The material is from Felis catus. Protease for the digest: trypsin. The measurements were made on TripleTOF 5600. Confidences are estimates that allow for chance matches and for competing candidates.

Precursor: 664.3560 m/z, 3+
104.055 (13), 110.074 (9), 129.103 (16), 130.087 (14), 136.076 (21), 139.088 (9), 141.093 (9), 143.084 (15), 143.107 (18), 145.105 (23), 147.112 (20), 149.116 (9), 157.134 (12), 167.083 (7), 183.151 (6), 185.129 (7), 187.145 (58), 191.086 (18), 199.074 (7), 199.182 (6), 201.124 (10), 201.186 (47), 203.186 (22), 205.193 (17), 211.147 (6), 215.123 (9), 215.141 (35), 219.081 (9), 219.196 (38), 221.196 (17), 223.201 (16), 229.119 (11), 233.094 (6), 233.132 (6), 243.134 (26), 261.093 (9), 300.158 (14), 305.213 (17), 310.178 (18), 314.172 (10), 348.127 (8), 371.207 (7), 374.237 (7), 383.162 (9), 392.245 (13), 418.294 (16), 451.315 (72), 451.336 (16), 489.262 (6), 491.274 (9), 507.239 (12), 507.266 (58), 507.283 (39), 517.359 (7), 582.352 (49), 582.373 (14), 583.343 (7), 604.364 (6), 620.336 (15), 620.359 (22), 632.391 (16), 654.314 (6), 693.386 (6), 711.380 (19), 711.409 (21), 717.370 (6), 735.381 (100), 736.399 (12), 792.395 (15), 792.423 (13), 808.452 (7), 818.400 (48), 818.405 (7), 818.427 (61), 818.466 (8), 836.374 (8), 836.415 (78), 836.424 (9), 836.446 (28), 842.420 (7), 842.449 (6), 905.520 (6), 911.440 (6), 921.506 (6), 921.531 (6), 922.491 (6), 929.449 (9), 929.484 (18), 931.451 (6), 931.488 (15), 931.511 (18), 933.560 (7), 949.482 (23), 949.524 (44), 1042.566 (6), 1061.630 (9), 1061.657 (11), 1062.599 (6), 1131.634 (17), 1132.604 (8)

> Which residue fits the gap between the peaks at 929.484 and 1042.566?
The observed gap, 113.082, agrees with the residue mass of leucine or isoleucine (L/I), 113.084.

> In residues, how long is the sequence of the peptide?
Its length is 12 residues.

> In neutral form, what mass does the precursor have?
1990.046 Da [(m/z − 1.00728) × 3].

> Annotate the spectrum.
{"y(1) +K[+304.2054]": 451.32, "y(2) +M": 582.35, "y(3) +E": 711.41, "y(4) +M": 842.45, "y(5) +S": 929.48, "y(6) +L": 1042.57, "b(1) +[+304.2054]-S": 392.25, "b(2) +D": 507.27, "b(3) +L": 620.36, "b(4) +D": 735.38, "b(5) +T": 836.42, "b(6) +L": 949.52, "b(7) +L": 1062.60, "y(3)-18": 693.39, "y(8)-17(2+)": 620.34, "b(2)-18": 489.26, "b(4)-18": 717.37, "b(5)-18": 818.43, "b(6)-18": 931.51, "b(8)-18": 1131.63, "M immonium": 104.06, "whole tag": 305.21}

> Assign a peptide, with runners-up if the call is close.
[+304.2054]-SDLDTLLSMEMK[+304.2054]
Confidence: almost certain, 99%